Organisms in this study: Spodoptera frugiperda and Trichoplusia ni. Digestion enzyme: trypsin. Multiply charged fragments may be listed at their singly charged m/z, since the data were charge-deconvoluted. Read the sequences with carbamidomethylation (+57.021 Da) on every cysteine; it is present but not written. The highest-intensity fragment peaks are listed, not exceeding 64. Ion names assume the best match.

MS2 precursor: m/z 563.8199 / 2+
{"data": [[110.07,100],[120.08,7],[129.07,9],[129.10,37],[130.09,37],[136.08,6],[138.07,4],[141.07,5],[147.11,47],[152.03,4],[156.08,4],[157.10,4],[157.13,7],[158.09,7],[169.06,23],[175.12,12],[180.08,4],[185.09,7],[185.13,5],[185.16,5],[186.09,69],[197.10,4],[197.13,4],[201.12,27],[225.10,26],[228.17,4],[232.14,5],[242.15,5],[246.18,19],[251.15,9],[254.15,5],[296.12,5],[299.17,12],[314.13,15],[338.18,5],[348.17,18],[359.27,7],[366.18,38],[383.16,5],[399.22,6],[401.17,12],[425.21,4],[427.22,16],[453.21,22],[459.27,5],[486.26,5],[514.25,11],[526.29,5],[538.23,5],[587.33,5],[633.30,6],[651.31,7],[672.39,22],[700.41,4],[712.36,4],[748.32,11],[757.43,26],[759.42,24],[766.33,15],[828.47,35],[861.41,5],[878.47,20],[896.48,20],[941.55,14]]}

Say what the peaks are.
175.12 y1 +R; 232.14 y2 +G; 459.27 y4 +NL; 587.33 y5 +Q; 700.41 y6 +L; 757.43 y7 +G; 828.47 y8 +A; 941.55 y9 +I; 186.09 b2 +GQ; 299.17 b3 +I; 169.06 b2-NH3; 878.47 b9-NH3; 158.09 a2; 242.15 internal-IAG

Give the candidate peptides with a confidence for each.
GQIAGLQNLGR [99%]